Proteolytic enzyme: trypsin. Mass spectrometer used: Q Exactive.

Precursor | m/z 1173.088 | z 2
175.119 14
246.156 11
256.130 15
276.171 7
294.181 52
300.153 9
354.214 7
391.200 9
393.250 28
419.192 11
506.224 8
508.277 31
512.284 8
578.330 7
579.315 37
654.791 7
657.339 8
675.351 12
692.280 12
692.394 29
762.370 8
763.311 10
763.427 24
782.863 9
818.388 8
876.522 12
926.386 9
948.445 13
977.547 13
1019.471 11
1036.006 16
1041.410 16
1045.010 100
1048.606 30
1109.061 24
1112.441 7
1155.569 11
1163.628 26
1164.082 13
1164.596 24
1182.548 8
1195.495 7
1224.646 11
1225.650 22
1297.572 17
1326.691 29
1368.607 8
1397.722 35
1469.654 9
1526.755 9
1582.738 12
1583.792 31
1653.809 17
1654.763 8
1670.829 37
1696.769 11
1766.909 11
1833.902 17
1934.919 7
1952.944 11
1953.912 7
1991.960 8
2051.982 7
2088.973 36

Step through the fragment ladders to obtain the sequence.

The precursor ion at m/z 1173.088 carries charge 2+, so its neutral mass is 2344.161 Da.

y ladder as read from the C-terminus, with water plus a proton (19.018) as the base:
y2 294.181: +275.163 = a gap that could be F + K
y3 393.250: +99.069 = V
y4 508.277: +115.027 = D
y5 579.315: +71.038 = A
y6 692.394: +113.079 = L/I
y7 763.427: +71.033 = A
y8 876.522: +113.095 = L/I
y10 1048.606: +172.084 = a gap that could be A + T
y11 1163.628: +115.022 = D
y12 1326.691: +163.063 = Y
y13 1397.722: +71.031 = A
y14 1526.755: +129.033 = E
y15 1583.792: +57.037 = G
y16 1670.829: +87.037 = S
y17 1833.902: +163.073 = Y
y19 1991.960: +158.058 = a gap that could be A + S, or G + T
Step from the final y ion to the whole peptide (MH+): 353.21 = an open gap

Take a proton (1.007) as the start and read the b series from the N-terminus:
b? 354.214: +353.207 = an open gap
b? 512.284: +158.070 = a gap that could be A + S, or G + T
b? 675.351: +163.067 = Y
b? 762.370: +87.019 = S
b? 948.445: +186.075 = a gap that could be W, or A + D, or E + G
b? 1019.471: +71.026 = A
b? 1182.548: +163.077 = Y
b? 1297.572: +115.024 = D
b? 1368.607: +71.035 = A
b? 1469.654: +101.047 = T
b? 1582.738: +113.084 = L/I
b? 2051.982: +469.244 = an open gap
The whole peptide (MH+ - H2O) lies 275.18 above the last b ion, matching a gap that could be F + K

So far the sequence reads {353.207}{158.070}YSGEAYDATLALADV{275.163}, with masses in place of the unread parts. Mass does not tell L from I, so L stands for either.

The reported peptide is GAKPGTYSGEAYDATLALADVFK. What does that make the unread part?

GAKP weighs 353.206, for the gap of 353.207.
GT weighs 158.069, for the gap of 158.070.
FK weighs 275.163, for the gap of 275.163.
Peptide mass: 2344.159 Da (calculated).

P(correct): 99%
Ion assignments: int(PGT) (256.130) | y2-18 (276.171) | y2 (294.181) | int(LAD) (300.153) | b4 (354.214) | y3 (393.250) | int(PGTY) (419.192) | int(PGTYS) (506.224) | y4 (508.277) | b6 (512.284) | y5 (579.315) | b7-18 (657.339) | b7 (675.351) | y6 (692.394) | b8 (762.370) | y7 (763.427) | b16-18(2+) (782.863) | b17-18(2+) (818.388) | y8 (876.522) | b10 (948.445) | b11 (1019.471) | y20-18(2+) (1036.006) | y20(2+) (1045.010) | y10 (1048.606) | y21(2+) (1109.061) | y11 (1163.628) | p-18(2+) (1164.082) | b12 (1182.548) | b13 (1297.572) | y12 (1326.691) | b14 (1368.607) | y13 (1397.722) | b15 (1469.654) | y14 (1526.755) | b16 (1582.738) | y15 (1583.792) | y16-17 (1653.809) | y16 (1670.829) | y17 (1833.902) | y18 (1934.919) | b20 (1952.944) | y19 (1991.960) | b21 (2051.982)